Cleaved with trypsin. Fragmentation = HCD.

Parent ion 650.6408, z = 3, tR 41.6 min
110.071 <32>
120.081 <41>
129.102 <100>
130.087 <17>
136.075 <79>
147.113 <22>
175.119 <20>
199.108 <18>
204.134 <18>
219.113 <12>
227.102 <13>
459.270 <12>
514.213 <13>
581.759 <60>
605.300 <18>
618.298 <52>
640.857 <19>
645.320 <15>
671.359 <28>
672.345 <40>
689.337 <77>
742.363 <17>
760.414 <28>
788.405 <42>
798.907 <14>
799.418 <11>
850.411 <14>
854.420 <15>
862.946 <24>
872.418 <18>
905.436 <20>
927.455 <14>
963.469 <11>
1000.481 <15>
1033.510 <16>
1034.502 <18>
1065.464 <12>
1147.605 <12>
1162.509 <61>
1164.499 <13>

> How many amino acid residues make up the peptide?
18 residues long.

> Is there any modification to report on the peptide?
Yes. Modification list: carbamidomethylation on C10.

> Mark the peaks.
[(110.071, "immonium H"), (120.081, "immonium F"), (129.102, "y1-18"), (130.087, "y1-17"), (136.075, "immonium Y"), (147.113, "y1"), (204.134, "y2"), (219.113, "int AF"), (581.759, "y10^2"), (605.300, "y6"), (618.298, "b6"), (689.337, "b7"), (742.363, "y7"), (760.414, "a8"), (788.405, "b8"), (1065.464, "y9"), (1162.509, "y10")]

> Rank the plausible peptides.
RAGAFDAVPC[Carbamidomethyl]YHWSAGGK [99%]

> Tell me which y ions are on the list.
y1, y2, y6, y7, y9 and y10.

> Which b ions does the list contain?
b6, b7 and b8.